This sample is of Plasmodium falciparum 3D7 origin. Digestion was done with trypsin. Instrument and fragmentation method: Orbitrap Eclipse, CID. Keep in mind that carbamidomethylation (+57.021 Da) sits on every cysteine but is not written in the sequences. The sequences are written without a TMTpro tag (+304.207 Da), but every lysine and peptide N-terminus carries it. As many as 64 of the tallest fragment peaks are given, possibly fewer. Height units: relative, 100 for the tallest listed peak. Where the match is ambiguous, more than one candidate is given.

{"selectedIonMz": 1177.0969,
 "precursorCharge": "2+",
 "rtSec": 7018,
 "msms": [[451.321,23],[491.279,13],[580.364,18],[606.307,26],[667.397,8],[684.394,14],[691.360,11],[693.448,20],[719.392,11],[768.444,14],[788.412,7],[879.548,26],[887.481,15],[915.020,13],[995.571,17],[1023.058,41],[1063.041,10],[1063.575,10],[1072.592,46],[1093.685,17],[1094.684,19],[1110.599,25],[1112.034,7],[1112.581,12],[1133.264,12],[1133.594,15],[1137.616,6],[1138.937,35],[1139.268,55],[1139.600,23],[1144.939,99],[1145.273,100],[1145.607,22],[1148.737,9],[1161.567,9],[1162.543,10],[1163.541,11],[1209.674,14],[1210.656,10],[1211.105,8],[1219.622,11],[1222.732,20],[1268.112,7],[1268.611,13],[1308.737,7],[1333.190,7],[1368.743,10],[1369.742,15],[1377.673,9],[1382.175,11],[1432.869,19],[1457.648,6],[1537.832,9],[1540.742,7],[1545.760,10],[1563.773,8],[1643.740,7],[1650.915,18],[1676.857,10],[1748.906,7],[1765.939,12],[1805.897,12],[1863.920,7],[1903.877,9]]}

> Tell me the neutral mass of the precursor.
Applying (m/z − 1.00728) × 2 yields 2352.179 Da.

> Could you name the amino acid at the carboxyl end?
That is lysine (K).

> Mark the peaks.
- 451.32: y1
- 491.28: b2
- 580.36: y2
- 606.31: b3
- 693.45: y3
- 719.39: b4
- 788.41: b5-H3PO4
- 879.55: y5
- 887.48: b6-H3PO4
- 1093.69: y7
- 1094.68: y7 isotope
- 1162.54: b8-H3PO4
- 1163.54: b8-H3PO4 isotope
- 1368.74: y9
- 1369.74: y9 isotope

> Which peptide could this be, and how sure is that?
ADDIS(+79.97)VCDTISVIEK
Estimated probability: 0.99